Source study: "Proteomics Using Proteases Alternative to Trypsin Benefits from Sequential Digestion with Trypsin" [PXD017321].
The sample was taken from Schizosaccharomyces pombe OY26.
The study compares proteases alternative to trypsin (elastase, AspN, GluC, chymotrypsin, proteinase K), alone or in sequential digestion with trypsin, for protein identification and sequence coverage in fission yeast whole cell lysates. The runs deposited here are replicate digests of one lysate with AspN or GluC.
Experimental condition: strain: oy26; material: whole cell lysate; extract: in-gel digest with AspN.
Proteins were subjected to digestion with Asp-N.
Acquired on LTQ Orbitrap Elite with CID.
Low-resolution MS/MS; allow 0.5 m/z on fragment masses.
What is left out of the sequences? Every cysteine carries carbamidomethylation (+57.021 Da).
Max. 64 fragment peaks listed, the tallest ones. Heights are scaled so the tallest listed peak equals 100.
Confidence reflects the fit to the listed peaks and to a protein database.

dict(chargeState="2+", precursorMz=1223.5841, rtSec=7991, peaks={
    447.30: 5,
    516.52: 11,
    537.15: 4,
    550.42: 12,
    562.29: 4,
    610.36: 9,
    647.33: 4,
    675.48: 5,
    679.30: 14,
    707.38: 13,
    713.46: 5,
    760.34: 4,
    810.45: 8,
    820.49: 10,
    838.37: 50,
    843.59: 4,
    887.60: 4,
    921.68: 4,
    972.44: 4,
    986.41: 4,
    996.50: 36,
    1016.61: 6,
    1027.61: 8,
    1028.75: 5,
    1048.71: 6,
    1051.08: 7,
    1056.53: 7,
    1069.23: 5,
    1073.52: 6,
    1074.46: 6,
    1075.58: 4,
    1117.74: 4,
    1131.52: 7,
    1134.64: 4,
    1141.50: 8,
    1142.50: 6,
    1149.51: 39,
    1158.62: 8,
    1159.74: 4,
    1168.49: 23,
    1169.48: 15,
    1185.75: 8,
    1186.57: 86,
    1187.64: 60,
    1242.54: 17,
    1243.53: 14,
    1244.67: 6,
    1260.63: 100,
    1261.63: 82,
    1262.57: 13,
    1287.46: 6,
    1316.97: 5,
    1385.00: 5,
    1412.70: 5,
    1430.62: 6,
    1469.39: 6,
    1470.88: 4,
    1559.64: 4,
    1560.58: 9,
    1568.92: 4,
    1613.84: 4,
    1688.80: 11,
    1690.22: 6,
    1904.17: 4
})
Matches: {"DEAEVTLEEGIPSVVECEIINT": 0.90}
Mods: only the fixed ones
Elemental formula: C103H168N24O42S
Calculated mass: 2445.1469 Da
Source protein: Glutamate synthase [NADH] (glt1, Q9C102)
Residues: 1309-1330
Neutral mass: 2445.154 Da
Fragment annotation:
887.60 → b8
1016.61 → b9
1073.52 → b10
1158.62 → a11
1168.49 → b11-H2O
1169.48 → b11-H2O iso1
1186.57 → b11
1187.64 → b11 iso1
1242.54 → y11-H2O
1243.53 → y11-H2O iso1
1260.63 → y11
1261.63 → y11 iso1
1412.70 → y13-H2O
1430.62 → y13
1559.64 → y14
1568.92 → b15
1688.80 → y15